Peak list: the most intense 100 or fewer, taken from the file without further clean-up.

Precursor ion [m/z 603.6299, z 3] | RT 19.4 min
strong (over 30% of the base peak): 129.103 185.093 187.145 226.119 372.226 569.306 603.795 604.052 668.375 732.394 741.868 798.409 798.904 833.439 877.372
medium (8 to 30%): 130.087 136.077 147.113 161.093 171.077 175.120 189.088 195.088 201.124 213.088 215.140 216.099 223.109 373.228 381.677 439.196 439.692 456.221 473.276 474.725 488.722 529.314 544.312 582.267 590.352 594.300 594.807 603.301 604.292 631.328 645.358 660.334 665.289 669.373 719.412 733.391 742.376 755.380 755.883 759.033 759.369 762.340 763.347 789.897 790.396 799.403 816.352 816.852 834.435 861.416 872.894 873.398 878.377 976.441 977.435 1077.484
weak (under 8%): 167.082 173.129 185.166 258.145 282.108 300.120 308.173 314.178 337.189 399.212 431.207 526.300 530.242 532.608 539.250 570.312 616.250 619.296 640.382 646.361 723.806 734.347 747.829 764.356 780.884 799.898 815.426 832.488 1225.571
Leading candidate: DPSYREEVTSTATPQK
Assignment confidence: confident
Mods: none
Precursor mass error: +5.0 ppm
Matched intensity: 52%
Taxon: Equus caballus
Measured neutral mass: 1807.868 Da
Fragment ions: y_3 = 372.226, y_14++ = 798.904, b_7 = 877.372, y_7 = 732.394, a_2 = 185.093, y_8 = 833.439, y_1-H2O = 129.103, internal PQ = 226.119, b_8 = 976.441, y_6 = 645.358, y_14++ 13C = 799.403, internal PSYREE = 762.340, b_7++ = 439.196, b_2 = 213.088, y_5 = 544.312, y_4 = 473.276, y_1 = 147.113, y_7 13C = 733.391, y_1-NH3 = 130.087, y_14-H2O++ = 789.897, b_7 13C = 878.377, imm(Y) = 136.077, y_8 13C = 834.435, b_8++ = 488.722, y_14-H2O++ 13C = 790.396, y_3 13C = 373.228, internal TS-CO = 161.093, internal TS = 189.088, internal PSYREE 13C = 763.347, internal VT = 201.124, y_13++ = 755.380, internal TS-H2O = 171.077, y_13++ 13C = 755.883, b_9 = 1077.484, b_9++ = 539.250, y_6 13C = 646.361, y_6-H2O++ = 314.178, y_14++ 13C2 = 799.898, b_5 = 619.296, b_3-H2O = 282.108, b_3 = 300.120, b_9-H2O++ = 530.242, y_2-NH3 = 258.145, internal VT-CO = 173.129, internal PSYREE 13C2 = 764.356, y_5-H2O = 526.300, y_8-H2O = 815.426

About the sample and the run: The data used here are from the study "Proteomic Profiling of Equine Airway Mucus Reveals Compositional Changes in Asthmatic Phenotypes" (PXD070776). Biological source: Equus caballus. Recorded for this sample: material: airway mucus from bronchoalveolar lavage fluid; extract: Alcian Blue precipitated mucus pellet, FASP tryptic digest. Proteolysis was carried out with trypsin. Data were collected with HCD fragmentation on Q Exactive HF.